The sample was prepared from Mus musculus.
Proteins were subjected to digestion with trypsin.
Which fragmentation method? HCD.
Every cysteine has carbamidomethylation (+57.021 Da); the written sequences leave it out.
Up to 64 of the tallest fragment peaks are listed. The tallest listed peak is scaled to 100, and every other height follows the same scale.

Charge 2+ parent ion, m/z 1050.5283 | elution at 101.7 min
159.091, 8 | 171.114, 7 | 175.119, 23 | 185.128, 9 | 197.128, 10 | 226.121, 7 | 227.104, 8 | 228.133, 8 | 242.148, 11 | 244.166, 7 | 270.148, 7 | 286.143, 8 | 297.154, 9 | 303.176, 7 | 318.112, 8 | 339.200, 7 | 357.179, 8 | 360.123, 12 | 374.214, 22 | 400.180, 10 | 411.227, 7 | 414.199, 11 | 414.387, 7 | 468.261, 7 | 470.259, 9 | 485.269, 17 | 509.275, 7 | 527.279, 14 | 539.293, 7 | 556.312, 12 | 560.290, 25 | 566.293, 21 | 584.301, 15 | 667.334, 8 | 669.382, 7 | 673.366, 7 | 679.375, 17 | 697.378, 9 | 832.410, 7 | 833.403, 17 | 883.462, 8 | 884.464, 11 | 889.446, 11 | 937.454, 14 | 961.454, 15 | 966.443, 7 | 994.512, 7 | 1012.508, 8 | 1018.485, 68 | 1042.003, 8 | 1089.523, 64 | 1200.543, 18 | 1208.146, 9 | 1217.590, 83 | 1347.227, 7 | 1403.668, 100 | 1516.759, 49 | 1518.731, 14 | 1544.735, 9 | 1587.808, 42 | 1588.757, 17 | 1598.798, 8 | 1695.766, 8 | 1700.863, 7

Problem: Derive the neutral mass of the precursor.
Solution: Taking the proton mass 1.00728 off the m/z and then multiplying by 2 gives 2099.042 Da.

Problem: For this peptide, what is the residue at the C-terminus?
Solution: Residue: arginine (R).

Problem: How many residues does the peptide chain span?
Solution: Residue count: 19.

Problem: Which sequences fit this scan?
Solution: GLGN[Deamidated]GLALWQAGQCLWAQR [0.95]

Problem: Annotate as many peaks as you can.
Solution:
| m/z | ion |
|---|---|
| 159.091 | Imm-W |
| 171.114 | b2 |
| 175.119 | y1 |
| 185.128 | internal-LA |
| 228.133 | b3 |
| 242.148 | internal-GLA |
| 303.176 | y2 |
| 374.214 | y3 |
| 400.180 | b5 |
| 560.290 | y4 |
| 566.293 | b7-H2O |
| 584.301 | b7 |
| 673.366 | y5 |
| 679.375 | b8-H2O |
| 697.378 | b8 |
| 833.403 | y6 |
| 883.462 | b9 |
| 961.454 | y7 |
| 994.512 | b10-NH3 |
| 1018.485 | y8 |
| 1042.003 | parent-NH3++ |
| 1089.523 | y9 |
| 1200.543 | y10-NH3 |
| 1217.590 | y10 |
| 1403.668 | y11 |
| 1516.759 | y12 |
| 1587.808 | y13 |
| 1700.863 | y14 |

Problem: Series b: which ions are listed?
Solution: b2, b3, b5, b7, b8 and b9.

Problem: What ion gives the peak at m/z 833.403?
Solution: The m/z 833.403 peak is y6, meaning the last 6 residues (CLWAQR), charge 1+.